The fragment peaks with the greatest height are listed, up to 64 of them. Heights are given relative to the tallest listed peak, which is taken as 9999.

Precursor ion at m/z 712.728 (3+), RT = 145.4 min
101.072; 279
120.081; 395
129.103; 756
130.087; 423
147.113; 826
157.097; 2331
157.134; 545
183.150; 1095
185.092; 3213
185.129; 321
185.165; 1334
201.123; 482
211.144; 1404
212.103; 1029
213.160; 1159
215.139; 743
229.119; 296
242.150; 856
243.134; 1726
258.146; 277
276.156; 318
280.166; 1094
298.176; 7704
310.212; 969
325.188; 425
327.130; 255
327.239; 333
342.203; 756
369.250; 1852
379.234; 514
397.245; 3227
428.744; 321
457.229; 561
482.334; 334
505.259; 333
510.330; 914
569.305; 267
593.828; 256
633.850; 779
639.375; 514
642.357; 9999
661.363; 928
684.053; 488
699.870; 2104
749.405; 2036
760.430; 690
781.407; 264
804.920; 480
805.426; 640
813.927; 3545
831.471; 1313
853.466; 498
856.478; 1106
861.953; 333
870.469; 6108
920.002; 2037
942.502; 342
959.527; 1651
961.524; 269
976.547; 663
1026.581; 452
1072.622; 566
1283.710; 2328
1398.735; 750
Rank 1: SPLVLEVDPNIQAVRTQEK (very strong, 99%)
Elemental formula: C93H158N26O31; Monoisotopic mass: 2135.1586 Da; Bonds covered: 16 of 18; From protein: Keratin, type II cytoskeletal 8 (KRT8, P05787); Protein positions: 74-92; Taxon: Homo sapiens; Order taken from the database: S1-P2, T16-Q17
Fragment matches: {"y11 2+": 642.357, "b3": 298.176, "y15 2+": 870.469, "y14 2+": 813.927, "b4": 397.245, "b2": 185.092, "a2": 157.097, "y11": 1283.710, "y12 2+": 699.870, "y16 2+": 920.002, "y13 2+": 749.405, "a4": 369.250, "int. LE": 243.134, "y8": 959.527, "int. PL": 211.144, "int. LV-CO": 185.165, "y7": 831.471, "int. LV": 213.160, "int. PL-CO": 183.150, "b3-H2O": 280.166, "int. PN": 212.103, "int. PLV": 310.212, "y5": 661.363, "b5": 510.330, "int. IQ": 242.150, "y1": 147.113, "y11-NH3 2+": 633.850, "y1-H2O": 129.103, "int. VLE": 342.203, "y12": 1398.735, "int. LE-CO": 215.139, "y6": 760.430, "y17 2+": 976.547, "y14-H2O 2+ M+1": 805.426, "y9": 1072.622, "int. LEVD": 457.229, "b6": 639.375, "b4-H2O": 379.234, "b8": 853.466, "int. EV-CO": 201.123, "y14-H2O 2+": 804.920, "int. PNI": 325.188, "y1-NH3": 130.087, "y8-NH3": 942.502, "a5": 482.334, "y4": 505.259, "y15-NH3 2+": 861.953, "y2": 276.156, "int. EV": 229.119, "imm Q": 101.072, "y2-H2O": 258.146, "y10 2+": 593.828, "int. DPN": 327.130}

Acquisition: Organism(s): Homo sapiens. Experimental condition: method: Q Exactive, LC-MS/MS. The fragmentation method was HCD.